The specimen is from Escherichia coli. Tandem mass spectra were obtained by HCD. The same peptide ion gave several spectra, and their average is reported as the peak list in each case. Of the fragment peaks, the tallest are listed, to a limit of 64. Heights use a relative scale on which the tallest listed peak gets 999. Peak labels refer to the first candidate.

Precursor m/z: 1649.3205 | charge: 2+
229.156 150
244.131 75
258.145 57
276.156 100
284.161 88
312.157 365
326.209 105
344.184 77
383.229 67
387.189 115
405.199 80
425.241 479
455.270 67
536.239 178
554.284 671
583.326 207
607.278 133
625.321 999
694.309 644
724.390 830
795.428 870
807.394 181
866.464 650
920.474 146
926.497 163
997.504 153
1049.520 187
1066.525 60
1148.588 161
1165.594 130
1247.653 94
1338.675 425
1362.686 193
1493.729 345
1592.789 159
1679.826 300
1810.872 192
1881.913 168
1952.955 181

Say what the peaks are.
258.15 (y2-H2O), 276.16 (y2), 284.16 (b3-CH4SO), 387.19 (y3-H2O), 405.20 (y3), 536.24 (y4), 607.28 (y5), 694.31 (y6), 807.39 (y7), 920.47 (y8), 1049.52 (y9), 1066.53 (b20-H2O 2+), 1148.59 (y10), 1247.65 (y11), 1362.69 (y12), 1493.73 (y13), 1592.79 (y14), 1679.83 (y15), 1810.87 (y16), 1881.91 (y17), 1952.96 (y18)

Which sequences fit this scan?
M[+15.9949]SITKDQIIEAVAAMSVMDVVELISAMEEK - confident

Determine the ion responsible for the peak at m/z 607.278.
m/z 607.278 corresponds to y5, i.e. the last 5 residues (AMEEK), charge 1+.

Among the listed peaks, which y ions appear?
y2, y3, y4, y5, y6, y7, y8, y9, y10, y11, y12, y13, y14, y15, y16, y17 and y18.

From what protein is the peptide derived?
Large ribosomal subunit protein bL12 (rplL, P0A7K2), residues 1 to 30.